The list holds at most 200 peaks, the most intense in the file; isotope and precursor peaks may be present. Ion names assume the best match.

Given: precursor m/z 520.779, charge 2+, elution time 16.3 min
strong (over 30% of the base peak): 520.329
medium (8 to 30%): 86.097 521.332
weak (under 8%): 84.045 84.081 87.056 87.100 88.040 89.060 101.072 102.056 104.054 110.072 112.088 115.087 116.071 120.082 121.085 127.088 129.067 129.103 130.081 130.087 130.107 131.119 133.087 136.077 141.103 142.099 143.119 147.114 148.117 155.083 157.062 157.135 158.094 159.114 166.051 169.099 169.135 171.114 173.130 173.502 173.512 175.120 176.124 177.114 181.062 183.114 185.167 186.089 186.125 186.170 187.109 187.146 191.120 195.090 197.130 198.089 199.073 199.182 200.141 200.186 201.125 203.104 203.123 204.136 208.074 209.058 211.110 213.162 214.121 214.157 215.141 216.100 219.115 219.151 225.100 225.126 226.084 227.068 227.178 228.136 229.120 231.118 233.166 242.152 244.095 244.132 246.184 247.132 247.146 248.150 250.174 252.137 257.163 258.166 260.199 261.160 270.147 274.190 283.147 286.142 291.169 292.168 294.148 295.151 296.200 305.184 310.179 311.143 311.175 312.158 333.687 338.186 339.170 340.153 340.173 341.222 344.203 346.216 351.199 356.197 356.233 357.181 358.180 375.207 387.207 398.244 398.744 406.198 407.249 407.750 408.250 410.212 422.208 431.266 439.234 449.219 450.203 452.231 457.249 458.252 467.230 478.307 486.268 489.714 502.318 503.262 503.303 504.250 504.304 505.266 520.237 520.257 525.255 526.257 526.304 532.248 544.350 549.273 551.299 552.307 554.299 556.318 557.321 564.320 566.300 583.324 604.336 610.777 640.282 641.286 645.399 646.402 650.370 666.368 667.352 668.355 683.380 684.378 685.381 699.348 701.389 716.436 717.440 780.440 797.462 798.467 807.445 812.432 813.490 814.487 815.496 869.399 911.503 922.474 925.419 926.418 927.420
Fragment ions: imm L/I 86.10 | y1+ 147.11 | y2+ 310.18 | y3+ 457.25 | y4+ 556.32 | y1-H2O+ 129.10 | b3-H2O+ 339.17 | imm E-H2O 84.05 | NL internal 228.14 | VF internal 247.15 | imm F 120.08 | b2-H2O+ 226.08 | y5+ 684.38 | y1-NH3+ 130.09 | y5-NH3+ 667.35 | imm K-NH3 84.08 | imm Y 136.08 | y6+ 797.46 | b2+ 244.10 | a1+ 102.06 | LQ internal 242.15 | b4-H2O+ 467.23 | VF-CO internal 219.15 | imm Q 101.07 | NL-CO internal 200.14 | imm L/I isotope 87.10 | FY-CO internal 283.15 | NLQ internal 356.20 | y3+ isotope 458.25 | b5-H2O+ 566.30 | LQV internal 341.22 | imm N 87.06 | y4+ isotope 557.32 | y5-NH3+ isotope 668.36 | y5+ isotope 685.38 | QVF internal 375.21 | y7+ 911.50 | y2-H2O+ 292.17 | a2+ 216.10 | b3+ 357.18 | y6+ isotope 798.47 | y4-NH3++ 270.15 | y1+ isotope 148.12 | b3-H2O+ isotope 340.17 | LQ-CO internal 214.16 | VF internal isotope 248.15 | b2-NH3+ 227.07 | y6-NH3+ 780.44 | b3-NH3+ 340.15 | y1-H2O+ isotope 130.11 | imm F isotope 121.09 | FY internal 311.14 | VFY internal 410.21
Candidate: ENLQVFYK (0.99)
Matched intensity: 31%
Cleavages seen: 7 of 7
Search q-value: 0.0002
Protein match: Alanine--tRNA ligase, mitochondrial (ALA1, P40825)
Protein positions: 683-690
Species: Saccharomyces cerevisiae
Stretches of unproven order: none
Apparently also in the isolation window: IIPATINGLK [z=2] - b2+ 227.18 | y2+ 260.20 | y4+ 431.27 | y5+ 544.35 | y6+ 645.40 | y7+ 716.44 | y8+ 813.49

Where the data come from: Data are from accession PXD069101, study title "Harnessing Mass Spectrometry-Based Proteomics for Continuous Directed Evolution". The biological material was derived from Saccharomyces cerevisiae. Recorded for this sample: method: nano C18 LC, Orbitrap Fusion DDA, label-free. Protease used: trypsin. Fragmentation was carried out by HCD.